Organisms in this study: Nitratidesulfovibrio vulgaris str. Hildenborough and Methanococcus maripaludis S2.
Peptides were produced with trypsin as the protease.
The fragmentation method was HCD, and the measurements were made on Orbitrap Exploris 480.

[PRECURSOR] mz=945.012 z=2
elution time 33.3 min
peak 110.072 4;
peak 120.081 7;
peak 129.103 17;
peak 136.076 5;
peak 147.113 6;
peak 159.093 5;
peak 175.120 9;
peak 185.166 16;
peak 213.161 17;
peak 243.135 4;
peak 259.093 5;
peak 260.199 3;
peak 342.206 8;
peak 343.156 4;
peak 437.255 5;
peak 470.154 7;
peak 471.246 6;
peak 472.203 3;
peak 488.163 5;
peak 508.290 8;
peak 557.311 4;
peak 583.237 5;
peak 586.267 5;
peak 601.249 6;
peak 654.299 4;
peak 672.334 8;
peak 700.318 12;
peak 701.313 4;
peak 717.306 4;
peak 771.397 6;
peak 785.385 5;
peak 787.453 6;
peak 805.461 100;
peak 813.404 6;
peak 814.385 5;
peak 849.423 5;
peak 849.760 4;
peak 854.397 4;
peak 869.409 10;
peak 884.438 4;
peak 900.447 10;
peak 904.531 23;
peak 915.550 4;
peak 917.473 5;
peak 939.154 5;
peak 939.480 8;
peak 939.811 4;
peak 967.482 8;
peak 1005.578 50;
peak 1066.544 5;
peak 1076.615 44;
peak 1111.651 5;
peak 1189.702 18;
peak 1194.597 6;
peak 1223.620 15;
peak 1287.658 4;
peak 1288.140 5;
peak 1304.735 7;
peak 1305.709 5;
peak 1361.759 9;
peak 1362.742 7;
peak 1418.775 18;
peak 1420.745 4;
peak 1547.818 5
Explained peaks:
* 805.461 = y7
* 1005.578 = y9
* 1076.615 = y10
* 904.531 = y8
* 1418.775 = y14
* 1189.702 = y11
* 213.161 = b2
* 185.166 = a2
* 700.318 = b7
* 175.120 = y1
* 1361.759 = y13
* 967.482 = b10-H2O
* 342.206 = b3
* 508.290 = y4
* 1304.735 = y12
* 787.453 = y7-H2O
* 813.404 = b8
* 471.246 = b4
* 259.093 = int. EE
* 1547.818 = y15
* 1066.544 = b11-H2O
* 136.076 = immonium Y
* 437.255 = y3
* 884.438 = b9
* 243.135 = int. LE
Suggested sequence: VLEEGGDLATVPSIAYVR (almost certain)
Elemental formula: C84H137N21O28; Protein: Radical SAM/B12 binding domain protein (DVU_3019, Q726T7); Taxon: Nitratidesulfovibrio vulgaris; Observed mass: 1888.009 Da; Residues the ladder does not order: V1-L2, P12-I14, Y16-V17
Apparently also in the isolation window: SVRVDDVEKFDEFSTYKGGLNWIK, charge 3, m/z 944.82; its peaks: y1 147.113, y2 260.199, b5 557.311, b6 672.334, b8 900.447, y8 915.550